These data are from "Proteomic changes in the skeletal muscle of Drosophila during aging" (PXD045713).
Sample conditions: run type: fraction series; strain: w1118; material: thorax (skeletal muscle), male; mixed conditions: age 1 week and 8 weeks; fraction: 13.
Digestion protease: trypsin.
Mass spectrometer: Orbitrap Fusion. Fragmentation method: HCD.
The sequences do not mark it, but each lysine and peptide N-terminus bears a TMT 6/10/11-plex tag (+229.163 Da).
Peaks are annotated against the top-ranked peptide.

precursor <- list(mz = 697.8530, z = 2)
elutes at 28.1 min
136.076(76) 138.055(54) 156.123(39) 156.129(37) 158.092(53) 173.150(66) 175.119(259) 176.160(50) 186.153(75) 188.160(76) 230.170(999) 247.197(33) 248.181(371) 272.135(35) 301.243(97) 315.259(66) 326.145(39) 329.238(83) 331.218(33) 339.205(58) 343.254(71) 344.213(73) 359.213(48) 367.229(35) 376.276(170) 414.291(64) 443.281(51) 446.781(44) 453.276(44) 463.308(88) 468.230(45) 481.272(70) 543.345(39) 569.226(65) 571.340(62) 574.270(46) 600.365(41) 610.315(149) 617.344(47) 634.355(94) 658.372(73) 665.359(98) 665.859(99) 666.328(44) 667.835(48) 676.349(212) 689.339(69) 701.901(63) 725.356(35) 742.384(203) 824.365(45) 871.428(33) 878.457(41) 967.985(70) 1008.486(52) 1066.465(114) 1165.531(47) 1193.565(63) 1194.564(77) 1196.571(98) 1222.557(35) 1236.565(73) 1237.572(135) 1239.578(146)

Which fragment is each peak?
* 175.119 = y1 +R
* 574.270 = y5
* 824.365 = y7 +SY
* 1066.465 = y9 +NQ
* 329.238 = b1 +V
* 443.281 = b2 +N
* 571.340 = b3 +Q
* 658.372 = b4 +S
* 878.457 = b6 +YG
* 158.092 = y1-NH3
* 272.135 = y2-NH3
* 301.243 = a1
* 543.345 = a3
* 689.339 = prec-NH3++
* 136.076 = immonium Y
* 230.170 = intact tag

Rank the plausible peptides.
VNQSYGNNNR
Est. probability: 99%